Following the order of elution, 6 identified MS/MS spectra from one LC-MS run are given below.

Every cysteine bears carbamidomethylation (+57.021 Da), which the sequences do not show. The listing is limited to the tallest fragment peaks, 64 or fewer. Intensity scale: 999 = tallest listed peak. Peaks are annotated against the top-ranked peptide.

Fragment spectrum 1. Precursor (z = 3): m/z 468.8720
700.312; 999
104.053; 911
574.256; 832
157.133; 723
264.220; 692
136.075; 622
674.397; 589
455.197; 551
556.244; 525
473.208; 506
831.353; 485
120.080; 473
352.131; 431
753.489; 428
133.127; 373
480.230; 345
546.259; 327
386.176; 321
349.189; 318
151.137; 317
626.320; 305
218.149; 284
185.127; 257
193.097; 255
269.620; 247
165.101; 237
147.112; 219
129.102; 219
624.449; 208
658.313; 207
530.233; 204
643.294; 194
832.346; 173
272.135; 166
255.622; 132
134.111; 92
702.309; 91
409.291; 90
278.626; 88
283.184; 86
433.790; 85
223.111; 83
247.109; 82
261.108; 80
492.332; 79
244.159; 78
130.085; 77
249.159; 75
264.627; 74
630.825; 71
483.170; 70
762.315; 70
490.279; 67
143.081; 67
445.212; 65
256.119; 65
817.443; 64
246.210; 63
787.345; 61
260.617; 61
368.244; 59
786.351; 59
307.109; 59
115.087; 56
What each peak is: 147.112 [y(1)+ +K] | 218.149 [y(2)+ +A] | 349.189 [y(3)+ +M] | 480.230 [y(4)+ +M] | 643.294 [y(5)+ +Y] | 700.312 [y(6)+ +G] | 831.353 [y(7)+ +M] | 272.135 [b(2)+ +RD] | 386.176 [b(3)+ +N] | 473.208 [b(4)+ +S] | 574.256 [b(5)+ +T] | 762.315 [b(7)+ +MG] | 129.102 [y(1)-H2O+] | 130.085 [y(1)-NH3+] | 455.197 [b(4)-H2O+] | 556.244 [b(5)-H2O+] | 278.626 [b(5)-H2O++] | 445.212 [a(4)+] | 546.259 [a(5)+] | 352.131 [internal MGY] | 483.170 [internal MGYM] | 104.053 [imm. M] | 136.075 [imm. Y]
Hits:
#1 RDNSTMGYMMAK | 99%
PTMs: none
Precursor mass error: -3.8 ppm
Share of listed intensity explained: 53%
Bond coverage: 10 of 11

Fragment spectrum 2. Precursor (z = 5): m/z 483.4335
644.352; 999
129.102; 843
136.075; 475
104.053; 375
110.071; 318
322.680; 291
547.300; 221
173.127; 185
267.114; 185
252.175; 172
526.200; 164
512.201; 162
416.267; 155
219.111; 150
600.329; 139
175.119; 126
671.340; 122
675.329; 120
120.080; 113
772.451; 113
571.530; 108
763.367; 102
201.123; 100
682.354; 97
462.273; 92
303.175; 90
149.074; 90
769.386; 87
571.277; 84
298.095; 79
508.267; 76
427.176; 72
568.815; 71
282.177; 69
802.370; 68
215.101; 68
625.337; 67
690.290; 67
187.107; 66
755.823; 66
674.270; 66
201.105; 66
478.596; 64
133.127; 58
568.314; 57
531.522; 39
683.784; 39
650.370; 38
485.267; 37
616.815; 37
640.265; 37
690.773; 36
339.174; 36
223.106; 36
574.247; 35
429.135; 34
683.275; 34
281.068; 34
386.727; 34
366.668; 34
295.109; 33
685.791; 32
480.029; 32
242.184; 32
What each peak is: 175.119 [y(1)+ +R] | 303.175 [y(2)+ +Q] | 547.300 [y(4)+ +ML] | 644.352 [y(5)+ +P] | 322.680 [y(5)++] | 772.451 [y(6)+ +K] | 386.727 [y(6)++] | 568.314 [y(9)++ +SYL] | 625.337 [y(10)++ +N] | 429.135 [b(3)+ +MCH] | 526.200 [b(8)++] | 683.275 [b(11)++ +INS] | 674.270 [b(11)-H2O++] | 480.029 [p-NH3^5] | 242.184 [internal LK] | 298.095 [internal CH] | 104.053 [imm. M] | 110.071 [imm. H] | 136.075 [imm. Y] | 568.815 [y(9)++ iso1]
Hits:
#1 MCHYQHGHINSYLKPMLQR | 99%
PTMs: only the fixed ones
Precursor mass error: -3.7 ppm
Share of listed intensity explained: 46%
Bond coverage: 10 of 18

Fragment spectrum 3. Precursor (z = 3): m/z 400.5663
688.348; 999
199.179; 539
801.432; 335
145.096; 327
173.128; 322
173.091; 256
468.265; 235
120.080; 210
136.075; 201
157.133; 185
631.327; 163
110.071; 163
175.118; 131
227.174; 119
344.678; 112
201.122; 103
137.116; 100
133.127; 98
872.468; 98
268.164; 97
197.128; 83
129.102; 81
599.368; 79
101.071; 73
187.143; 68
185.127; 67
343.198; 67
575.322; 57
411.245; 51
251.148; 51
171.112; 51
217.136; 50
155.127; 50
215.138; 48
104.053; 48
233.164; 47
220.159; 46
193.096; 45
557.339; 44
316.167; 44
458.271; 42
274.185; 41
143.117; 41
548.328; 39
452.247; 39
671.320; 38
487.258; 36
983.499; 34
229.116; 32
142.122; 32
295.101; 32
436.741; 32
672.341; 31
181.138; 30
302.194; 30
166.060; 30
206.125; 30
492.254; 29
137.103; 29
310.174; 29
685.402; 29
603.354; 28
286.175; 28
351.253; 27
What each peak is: 175.118 [y(1)+ +R] | 274.185 [y(2)+ +V] | 411.245 [y(3)+ +H] | 206.125 [y(3)++] | 468.265 [y(4)+ +G] | 631.327 [y(5)+ +Y] | 316.167 [y(5)++] | 688.348 [y(6)+ +G] | 344.678 [y(6)++] | 801.432 [y(7)+ +I] | 872.468 [y(8)+ +A] | 436.741 [y(8)++] | 487.258 [y(9)++ +T] | 227.174 [b(2)+ +LL] | 671.320 [y(6)-NH3+] | 199.179 [a(2)+] | 143.117 [internal IG-CO] | 145.096 [internal TA-CO] | 157.133 [internal AI-CO] | 171.112 [internal IG] | 173.091 [internal TA] | 185.127 [internal AI] | 187.143 [internal LT-CO] | 197.128 [internal LT-H2O] | 215.138 [internal LT] | 268.164 [internal LTA-H2O] | 286.175 [internal LTA] | 343.198 [internal TAIG] | 110.071 [imm. H] | 136.075 [imm. Y]
Hits:
#1 LLTAIGYGHVR | 99%
PTMs: none
Precursor mass error: -4.3 ppm
Share of listed intensity explained: 70%
Bond coverage: 9 of 10

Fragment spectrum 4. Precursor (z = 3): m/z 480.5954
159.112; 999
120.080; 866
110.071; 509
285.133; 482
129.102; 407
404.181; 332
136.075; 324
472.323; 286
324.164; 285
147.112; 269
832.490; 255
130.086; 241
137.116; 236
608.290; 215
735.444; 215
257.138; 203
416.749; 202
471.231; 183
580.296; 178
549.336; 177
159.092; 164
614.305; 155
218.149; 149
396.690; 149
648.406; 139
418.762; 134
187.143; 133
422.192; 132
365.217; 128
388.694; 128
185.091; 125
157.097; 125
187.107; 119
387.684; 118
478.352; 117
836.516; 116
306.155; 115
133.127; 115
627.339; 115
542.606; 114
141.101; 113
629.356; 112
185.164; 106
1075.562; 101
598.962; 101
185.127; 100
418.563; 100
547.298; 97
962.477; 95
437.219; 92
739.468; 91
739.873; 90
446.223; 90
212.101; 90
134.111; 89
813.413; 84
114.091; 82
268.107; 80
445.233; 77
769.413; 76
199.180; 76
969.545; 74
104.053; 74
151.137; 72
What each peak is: 147.112 [y(1)+ +K] | 218.149 [y(2)+ +A] | 365.217 [y(3)+ +F] | 549.336 [y(5)+ +AL] | 648.406 [y(6)+ +V] | 832.490 [y(8)+ +PS] | 416.749 [y(8)++] | 969.545 [y(9)+ +H] | 627.339 [y(11)++ +HF] | 418.563 [y(11)+++] | 187.107 [b(2)+ +SV] | 324.164 [b(3)+ +H] | 471.231 [b(4)+ +F] | 608.290 [b(5)+ +H] | 396.690 [b(7)++ +PS] | 446.223 [b(8)++ +V] | 962.477 [b(9)+ +A] | 1075.562 [b(10)+ +L] | 129.102 [y(1)-H2O+] | 130.086 [y(1)-NH3+] | 306.155 [b(3)-H2O+] | 387.684 [b(7)-H2O++] | 437.219 [b(8)-H2O++] | 159.112 [a(2)+] | 580.296 [a(5)+] | 157.097 [internal PS-CO] | 185.091 [internal PS] | 185.127 [internal AL] | 257.138 [internal HF-CO] | 285.133 [internal HF] | 422.192 [internal HFH] | 110.071 [imm. H] | 120.080 [imm. F]
Hits:
#1 SVHFHPSVALFAK | 99%
PTMs: none
Precursor mass error: -5.4 ppm
Share of listed intensity explained: 65%
Bond coverage: 10 of 12

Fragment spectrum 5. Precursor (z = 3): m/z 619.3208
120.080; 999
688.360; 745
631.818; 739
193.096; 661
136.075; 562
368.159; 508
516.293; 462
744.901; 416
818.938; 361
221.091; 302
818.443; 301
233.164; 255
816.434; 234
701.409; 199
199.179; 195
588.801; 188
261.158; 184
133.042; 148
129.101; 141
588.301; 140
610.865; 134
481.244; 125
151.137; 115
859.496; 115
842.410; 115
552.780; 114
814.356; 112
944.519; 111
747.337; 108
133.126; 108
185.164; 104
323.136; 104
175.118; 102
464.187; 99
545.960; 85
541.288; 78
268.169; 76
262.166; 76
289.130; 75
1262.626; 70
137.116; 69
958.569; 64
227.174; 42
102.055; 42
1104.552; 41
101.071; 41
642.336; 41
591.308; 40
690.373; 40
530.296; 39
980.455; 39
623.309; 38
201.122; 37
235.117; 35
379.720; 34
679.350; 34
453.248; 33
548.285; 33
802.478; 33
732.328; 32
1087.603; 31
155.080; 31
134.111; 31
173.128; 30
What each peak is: 175.118 [y(1)+ +R] | 516.293 [y(4)+ +PML] | 701.409 [y(6)+ +GK] | 816.434 [y(7)+ +D] | 1104.552 [y(9)+ +CK] | 552.780 [y(9)++] | 588.301 [y(10)++ +A] | 1262.626 [y(11)+ +S] | 631.818 [y(11)++] | 688.360 [y(12)++ +I] | 744.901 [y(13)++ +L] | 545.960 [y(14)+++ +F] | 221.091 [b(2)+ +GY] | 368.159 [b(3)+ +F] | 481.244 [b(4)+ +L] | 623.309 [y(11)-NH3++] | 679.350 [y(12)-H2O++] | 193.096 [a(2)+] | 453.248 [a(4)+] | 173.128 [internal IS-CO] | 199.179 [internal LI-CO] | 201.122 [internal IS] | 227.174 [internal LI] | 233.164 [internal FL-CO] | 261.158 [internal FL] | 289.130 [internal CK] | 120.080 [imm. F] | 133.042 [imm. C(cam)] | 136.075 [imm. Y] | 588.801 [y(10)++ iso1]
Hits:
#1 GYFLISACKDGKPMLR | 99%
PTMs: only the fixed ones
Precursor mass error: -4.2 ppm
Share of listed intensity explained: 73%
Bond coverage: 10 of 15

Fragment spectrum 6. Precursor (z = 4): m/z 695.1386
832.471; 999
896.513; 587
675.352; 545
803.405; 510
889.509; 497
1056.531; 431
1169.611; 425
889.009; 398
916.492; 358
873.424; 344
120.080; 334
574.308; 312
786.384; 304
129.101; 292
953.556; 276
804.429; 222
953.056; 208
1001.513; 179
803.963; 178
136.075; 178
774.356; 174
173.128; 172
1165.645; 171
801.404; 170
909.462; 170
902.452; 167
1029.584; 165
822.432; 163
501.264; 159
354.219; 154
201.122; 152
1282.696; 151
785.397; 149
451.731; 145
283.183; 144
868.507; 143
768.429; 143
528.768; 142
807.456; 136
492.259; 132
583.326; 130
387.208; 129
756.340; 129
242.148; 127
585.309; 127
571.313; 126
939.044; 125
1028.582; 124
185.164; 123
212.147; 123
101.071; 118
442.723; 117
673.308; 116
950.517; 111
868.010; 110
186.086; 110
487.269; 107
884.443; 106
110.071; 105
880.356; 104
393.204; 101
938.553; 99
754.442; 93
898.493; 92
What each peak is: 1028.582 [y(10)+] | 1165.645 [y(11)+ +H] | 583.326 [y(11)++] | 768.429 [y(15)++] | 803.963 [y(16)++ +A] | 832.471 [y(17)++ +G] | 889.009 [y(18)++ +I] | 938.553 [y(19)++ +V] | 801.404 [b(7)+] | 902.452 [b(8)+ +T] | 451.731 [b(8)++] | 1001.513 [b(9)+ +V] | 501.264 [b(9)++] | 129.101 [y(1)-H2O+] | 1029.584 [y(21)-H2O++] | 884.443 [b(8)-H2O+] | 442.723 [b(8)-H2O++] | 492.259 [b(9)-H2O++] | 186.086 [internal GAG] | 242.148 [internal IGA] | 101.071 [imm. Q] | 110.071 [imm. H] | 889.509 [y(18)++ iso1]
Hits:
#1 KSKDDQVTVIGAGVTLHEALAAAELLK | 90%
PTMs: none
Precursor mass error: -2.9 ppm
Share of listed intensity explained: 36%
Bond coverage: 8 of 26

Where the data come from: The sample under study is from Homo sapiens. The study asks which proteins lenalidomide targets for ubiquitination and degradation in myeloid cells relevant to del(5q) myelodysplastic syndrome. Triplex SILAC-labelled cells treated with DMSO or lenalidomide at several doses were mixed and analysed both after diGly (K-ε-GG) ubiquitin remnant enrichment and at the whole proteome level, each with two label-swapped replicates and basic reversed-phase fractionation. Conditions of this sample: extract: whole proteome; method: triplex SILAC (light/medium/heavy), basic reversed-phase fractionation, Q Exactive; silac mix: light lenalidomide 1 uM, medium lenalidomide 10 uM, heavy DMSO; fraction: 22. Fragment ions were generated by HCD.